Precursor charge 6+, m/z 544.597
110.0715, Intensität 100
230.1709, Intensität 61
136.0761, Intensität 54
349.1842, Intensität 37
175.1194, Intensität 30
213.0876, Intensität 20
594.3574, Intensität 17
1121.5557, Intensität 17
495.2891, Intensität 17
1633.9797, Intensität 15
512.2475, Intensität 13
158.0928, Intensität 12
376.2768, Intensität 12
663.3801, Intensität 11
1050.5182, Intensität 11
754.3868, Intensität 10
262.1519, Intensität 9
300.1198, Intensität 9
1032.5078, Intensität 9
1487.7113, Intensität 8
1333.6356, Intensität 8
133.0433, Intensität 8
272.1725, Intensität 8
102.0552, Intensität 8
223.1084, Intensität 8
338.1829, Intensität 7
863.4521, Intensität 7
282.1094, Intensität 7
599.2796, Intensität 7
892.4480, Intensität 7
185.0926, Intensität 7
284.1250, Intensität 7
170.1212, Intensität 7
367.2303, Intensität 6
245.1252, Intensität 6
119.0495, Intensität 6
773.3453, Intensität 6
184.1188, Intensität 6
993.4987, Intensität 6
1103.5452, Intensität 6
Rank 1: (tmt)-HGAVC(cam)HTGAPDATLHTVHPDSVSSSYSSR 0.90
Modified residues: a TMT 6/10/11-plex tag on the N-terminus and carbamidomethylation on C5
Formula: C134[13C]4H213N42[15N]O47S
Share of listed intensity explained: 75%
Cleavages seen: 10 of 28
Protein: Protein transport protein Sec16A (SEC16A, O15027)
Annotated peaks:
110.0715, Intensität 100 imm. H
230.1709, Intensität 61 cleaved tag
136.0761, Intensität 54 imm. Y
349.1842, Intensität 37 y3
175.1194, Intensität 30 y1
213.0876, Intensität 20 internal-PD
594.3574, Intensität 17 b4
1121.5557, Intensität 17 n/a
495.2891, Intensität 17 b3
1633.9797, Intensität 15 n/a
512.2475, Intensität 13 y4
158.0928, Intensität 12 y1-NH3
376.2768, Intensität 12 n/a
663.3801, Intensität 11 n/a
1050.5182, Intensität 11 n/a
754.3868, Intensität 10 b5
262.1519, Intensität 9 y2
300.1198, Intensität 9 internal-PDS
1032.5078, Intensität 9 n/a
1487.7113, Intensität 8 n/a
1333.6356, Intensität 8 n/a
133.0433, Intensität 8 imm. C(cam)
272.1725, Intensität 8 n/a
102.0552, Intensität 8 n/a
223.1084, Intensität 8 n/a
338.1829, Intensität 7 internal-HTV
863.4521, Intensität 7 n/a
282.1094, Intensität 7 internal-PDS-H2O
599.2796, Intensität 7 y5
892.4480, Intensität 7 n/a
185.0926, Intensität 7 internal-PD-CO
284.1250, Intensität 7 internal-APD
170.1212, Intensität 7 n/a
367.2303, Intensität 6 b1
245.1252, Intensität 6 y2-NH3
119.0495, Intensität 6 n/a
773.3453, Intensität 6 y7
184.1188, Intensität 6 b1²⁺
993.4987, Intensität 6 n/a
1103.5452, Intensität 6 n/a

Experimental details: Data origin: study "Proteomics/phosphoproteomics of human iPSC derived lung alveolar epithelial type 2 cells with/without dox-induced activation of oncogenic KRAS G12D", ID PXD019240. This one is from Homo sapiens. The sample: strain: iPSC line with NKX2-1 GFP and SFTPC tdTomato reporters; material: iPSC-derived alveolar epithelial type 2 cells; genotype: doxycycline-inducible KRAS G12D in AAVS1; extract: whole proteome; tmt mix: doxycycline vs vehicle. Digestion: trypsin. The experiment used Q Exactive HF-X as its mass spectrometer. The software merged each recognised isotope cluster into one peak at charge 1.